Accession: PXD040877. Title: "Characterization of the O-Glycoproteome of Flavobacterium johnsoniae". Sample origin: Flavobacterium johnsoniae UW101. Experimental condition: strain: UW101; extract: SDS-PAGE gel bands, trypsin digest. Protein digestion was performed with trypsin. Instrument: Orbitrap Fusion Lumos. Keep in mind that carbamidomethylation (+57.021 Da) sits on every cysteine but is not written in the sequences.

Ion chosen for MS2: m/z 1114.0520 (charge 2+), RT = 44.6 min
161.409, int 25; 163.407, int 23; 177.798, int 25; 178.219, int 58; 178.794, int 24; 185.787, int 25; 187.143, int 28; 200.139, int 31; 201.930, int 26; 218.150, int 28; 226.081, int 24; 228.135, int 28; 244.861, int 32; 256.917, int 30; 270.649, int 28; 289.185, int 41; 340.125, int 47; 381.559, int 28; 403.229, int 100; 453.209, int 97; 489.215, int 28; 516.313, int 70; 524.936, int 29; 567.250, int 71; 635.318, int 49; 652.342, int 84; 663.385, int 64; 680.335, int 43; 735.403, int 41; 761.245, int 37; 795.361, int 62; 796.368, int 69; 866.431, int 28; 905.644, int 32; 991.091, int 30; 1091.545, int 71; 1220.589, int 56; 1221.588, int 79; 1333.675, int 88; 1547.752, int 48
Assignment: LGEH(+15.99)NIDVLEGNEQFINAAK
Posterior probability: 70%
Neutral mass: 2226.089 Da
Fragment assignments:
161.409, int 25 <n/a>; 163.407, int 23 <n/a>; 177.798, int 25 <n/a>; 178.219, int 58 <n/a>; 178.794, int 24 <n/a>; 185.787, int 25 <n/a>; 187.143, int 28 <n/a>; 200.139, int 31 <y2-H2O>; 201.930, int 26 <n/a>; 218.150, int 28 <y2>; 226.081, int 24 <n/a>; 228.135, int 28 <int NI>; 244.861, int 32 <n/a>; 256.917, int 30 <n/a>; 270.649, int 28 <n/a>; 289.185, int 41 <y3>; 340.125, int 47 <int GEH(+15.99)>; 381.559, int 28 <n/a>; 403.229, int 100 <y4>; 453.209, int 97 <b4>; 489.215, int 28 <n/a>; 516.313, int 70 <y5>; 524.936, int 29 <n/a>; 567.250, int 71 <b5>; 635.318, int 49 <n/a>; 652.342, int 84 <a6>; 663.385, int 64 <y6>; 680.335, int 43 <b6>; 735.403, int 41 <n/a>; 761.245, int 37 <n/a>; 795.361, int 62 <b7>; 796.368, int 69 <n/a>; 866.431, int 28 <n/a>; 905.644, int 32 <n/a>; 991.091, int 30 <n/a>; 1091.545, int 71 <y10>; 1220.589, int 56 <y11>; 1221.588, int 79 <y11 iso1>; 1333.675, int 88 <y12>; 1547.752, int 48 <n/a>